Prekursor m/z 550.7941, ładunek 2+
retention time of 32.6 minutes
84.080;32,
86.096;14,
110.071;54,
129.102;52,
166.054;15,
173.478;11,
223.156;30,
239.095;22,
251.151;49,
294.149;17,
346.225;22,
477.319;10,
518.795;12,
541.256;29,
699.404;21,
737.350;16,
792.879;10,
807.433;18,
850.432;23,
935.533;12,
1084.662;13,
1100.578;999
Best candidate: HLLLNSEKM(+15.99) - 0.99
Modifications: oxidation on M9
Molecular formula: C47H81N13O15S
Share of listed intensity explained: 89%
Neutral mass: 1099.574 Da
Order not shown by the fragments: H1-L2, N5-E7
Matched peaks: 84.080 = immonium K-NH3 | 86.096 = immonium L/I | 110.071 = immonium H | 166.054 = y1+ | 223.156 = a2+ | 251.151 = b2+ | 294.149 = y2+ | 346.225 = b3-H2O+ | 477.319 = b4+ | 518.795 = precursor-CH4SO++ | 737.350 = y6+ | 807.433 = b7+ | 850.432 = y7+ | 935.533 = b8+ | 1100.578 = precursor+

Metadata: This sample is of Homo sapiens origin. Note that the peptides were measured with no protease digestion. Instrument used: Orbitrap Fusion.